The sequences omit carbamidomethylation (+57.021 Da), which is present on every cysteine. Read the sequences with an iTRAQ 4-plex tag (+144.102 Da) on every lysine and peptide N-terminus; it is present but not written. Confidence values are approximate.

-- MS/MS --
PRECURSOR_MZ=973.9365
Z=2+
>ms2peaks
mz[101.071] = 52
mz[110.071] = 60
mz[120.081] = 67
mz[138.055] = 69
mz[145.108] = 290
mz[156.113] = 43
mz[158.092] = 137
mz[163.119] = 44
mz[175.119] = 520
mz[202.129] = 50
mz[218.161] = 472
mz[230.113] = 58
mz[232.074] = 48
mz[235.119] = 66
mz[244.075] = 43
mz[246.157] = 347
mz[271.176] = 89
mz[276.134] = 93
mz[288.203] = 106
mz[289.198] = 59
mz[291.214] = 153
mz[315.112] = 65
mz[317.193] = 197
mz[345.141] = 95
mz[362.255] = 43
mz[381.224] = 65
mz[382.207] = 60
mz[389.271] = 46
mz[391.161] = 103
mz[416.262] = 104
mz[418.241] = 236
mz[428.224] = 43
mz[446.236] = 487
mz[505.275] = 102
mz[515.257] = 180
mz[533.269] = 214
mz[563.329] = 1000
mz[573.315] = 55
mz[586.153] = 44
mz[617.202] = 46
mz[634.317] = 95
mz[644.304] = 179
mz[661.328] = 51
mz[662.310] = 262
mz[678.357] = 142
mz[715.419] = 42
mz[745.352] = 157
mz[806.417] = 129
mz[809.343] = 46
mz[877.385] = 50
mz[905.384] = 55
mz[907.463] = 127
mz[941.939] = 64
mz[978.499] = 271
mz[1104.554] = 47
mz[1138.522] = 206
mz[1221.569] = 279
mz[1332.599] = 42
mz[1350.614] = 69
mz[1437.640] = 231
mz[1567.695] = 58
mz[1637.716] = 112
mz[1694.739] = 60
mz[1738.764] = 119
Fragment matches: 175.119 y1 +R, 288.203 y2 +L, 416.262 y3 +Q, 563.329 y4 +F, 678.357 y5 +D, 806.417 y6 +Q, 907.463 y7 +T, 978.499 y8 +A, 1138.522 y9 +C, 246.157 b1 +T, 317.193 b2 +A, 446.236 b3 +E, 533.269 b4 +S, 662.310 b5 +E, 809.343 b6 +M[Oxidation], 158.092 y1-NH3, 271.176 y2-NH3, 661.328 y5-NH3, 1221.569 y10-CH4SO, 1350.614 y11-CH4SO, 1437.640 y12-CH4SO, 1637.716 y14-CH4SO, 428.224 b3-H2O, 515.257 b4-H2O, 644.304 b5-H2O, 745.352 b6-CH4SO, 905.384 b7-CH4SO, 218.161 a1, 289.198 a2, 418.241 a3, 505.275 a4, 634.317 a5, 941.939 precursor-CH4SO^2, 230.113 int. TQ, 232.074 int. CA, 276.134 int. FQ, 345.141 int. TQD, 391.161 int. QDF, 101.071 imm Q, 120.081 imm F, 145.108 whole tag
Possible sequences:
1. TAESEM[Oxidation]CATQDFQLR | 0.99
Calculated monoisotopic mass: 1945.8632 Da | Precursor error: -2.4 ppm | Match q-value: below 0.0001 | Protein: Mitochondria-eating protein (Spata18, Q0P557) | Measured neutral mass: 1945.858 Da

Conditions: The sample analysed here came from Mus musculus. Recorded for this sample: material: sperm; itraq mix: Cmtm4 knockout and wild type. Protein cleavage by trypsin. The instrument was Q Exactive.